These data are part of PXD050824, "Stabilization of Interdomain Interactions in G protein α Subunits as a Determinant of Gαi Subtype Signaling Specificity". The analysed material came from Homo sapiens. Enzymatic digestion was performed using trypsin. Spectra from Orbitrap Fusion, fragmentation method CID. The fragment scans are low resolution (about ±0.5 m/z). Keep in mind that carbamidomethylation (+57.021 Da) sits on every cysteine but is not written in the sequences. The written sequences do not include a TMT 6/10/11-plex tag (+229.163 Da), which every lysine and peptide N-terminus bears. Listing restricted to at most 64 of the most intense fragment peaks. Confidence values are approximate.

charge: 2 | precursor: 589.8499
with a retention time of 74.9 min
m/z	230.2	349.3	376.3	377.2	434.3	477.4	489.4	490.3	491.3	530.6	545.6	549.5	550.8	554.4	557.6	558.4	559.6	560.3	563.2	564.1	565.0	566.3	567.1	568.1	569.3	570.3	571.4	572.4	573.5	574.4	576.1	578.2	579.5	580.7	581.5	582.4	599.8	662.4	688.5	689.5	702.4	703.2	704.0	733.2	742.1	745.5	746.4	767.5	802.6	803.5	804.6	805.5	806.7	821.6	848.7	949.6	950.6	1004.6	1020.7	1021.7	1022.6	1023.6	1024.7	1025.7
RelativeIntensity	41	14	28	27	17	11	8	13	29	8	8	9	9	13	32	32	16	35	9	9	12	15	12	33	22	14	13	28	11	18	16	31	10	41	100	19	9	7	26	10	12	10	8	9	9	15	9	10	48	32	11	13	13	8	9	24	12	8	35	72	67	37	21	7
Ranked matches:
- FGGPNTK (prob. 90%)
Molecular formula: C48[13C]8H89N11[15N]2O14 | Bond coverage: 5 of 6 | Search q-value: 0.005 | Neutral mass: 1177.685 Da | Order not shown by the fragments: P4-N5
Peaks accounted for:
  376.3 y1
  477.4 y2
  688.5 y4
  745.5 y5
  802.6 y6
  377.2 b1
  434.3 b2
  491.3 b3
  702.4 b5
  574.4 y3-NH3
  349.3 a1
  580.7 precursor-H2O 2+
  689.5 y4 iso1
  746.4 y5 iso1